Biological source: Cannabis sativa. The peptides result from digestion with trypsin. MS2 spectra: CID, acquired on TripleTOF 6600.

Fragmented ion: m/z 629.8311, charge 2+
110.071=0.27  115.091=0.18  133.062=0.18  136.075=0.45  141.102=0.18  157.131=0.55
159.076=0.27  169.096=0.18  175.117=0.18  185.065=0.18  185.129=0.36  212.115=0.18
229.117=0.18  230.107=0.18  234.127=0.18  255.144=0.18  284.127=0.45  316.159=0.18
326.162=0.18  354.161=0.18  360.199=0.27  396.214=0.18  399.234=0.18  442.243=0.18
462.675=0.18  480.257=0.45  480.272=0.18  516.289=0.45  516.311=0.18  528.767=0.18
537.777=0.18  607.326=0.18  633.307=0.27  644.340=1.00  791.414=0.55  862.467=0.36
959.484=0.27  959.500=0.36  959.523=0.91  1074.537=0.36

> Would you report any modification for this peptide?
No, there is none to report.

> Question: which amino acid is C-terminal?
It is arginine (R).

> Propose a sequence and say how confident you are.
ALDPAFQGVGQR - very strong, 99%

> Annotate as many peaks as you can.
* 141.10 = internal-PA-CO
* 157.13 = a2
* 169.10 = internal-PA
* 175.12 = y1
* 185.13 = b2
* 229.12 = internal-LD
* 360.20 = y3
* 396.21 = y7++
* 442.24 = y4-NH3
* 480.26 = y9++
* 516.29 = y5
* 528.77 = y10-H2O++
* 537.78 = y10++
* 644.34 = y6
* 791.41 = y7
* 862.47 = y8
* 959.50 = y9
* 1074.54 = y10

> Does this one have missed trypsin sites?
Missed sites: 0.

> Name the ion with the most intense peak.
At m/z 644.340: y6, corresponding to the last 6 residues (QGVGQR), charge 1+.